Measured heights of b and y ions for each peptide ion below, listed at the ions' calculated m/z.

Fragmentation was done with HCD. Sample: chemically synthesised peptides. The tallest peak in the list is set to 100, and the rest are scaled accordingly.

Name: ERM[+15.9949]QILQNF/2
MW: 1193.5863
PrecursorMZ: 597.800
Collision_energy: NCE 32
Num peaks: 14
166.086 39 y1
280.129 42 y2
281.126 10 b4^2
286.151 4 b2
337.668 16 b5^2
394.210 7 b6^2
408.188 9 y3
458.239 5 b7^2
521.272 5 y4
561.245 31 b4
674.329 98 b5
787.413 100 b6
915.472 70 b7
1029.515 13 b8

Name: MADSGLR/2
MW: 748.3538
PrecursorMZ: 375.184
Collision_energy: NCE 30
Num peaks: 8
175.119 30 y1
203.085 9 b2
288.203 4 y2
318.112 5 b3
345.224 8 y3
432.257 87 y4
547.283 92 y5
618.321 100 y6

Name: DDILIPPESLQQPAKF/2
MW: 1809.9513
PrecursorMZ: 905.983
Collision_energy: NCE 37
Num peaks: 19
166.086 1 y1
231.061 14 b2
294.181 7 y2
344.145 100 b3
365.218 2 y3
457.229 25 b4
462.271 11 y4
524.277 7 y9^2
570.313 1 b5
572.803 2 y10^2
590.330 1 y5
621.330 7 y11^2
718.388 2 y6
831.472 1 y7
893.461 1 b8
918.504 3 y8
1047.547 1 y9
1144.600 4 y10
1241.652 24 y11

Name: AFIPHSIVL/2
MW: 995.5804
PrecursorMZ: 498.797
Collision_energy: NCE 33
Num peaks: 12
132.102 90 y1
219.113 100 b2
231.170 27 y2
327.174 7 b6^2
332.197 5 b3
566.309 9 b5
568.345 22 y5
653.341 34 b6
665.398 62 y6
766.425 32 b7
778.482 25 y7
865.493 18 b8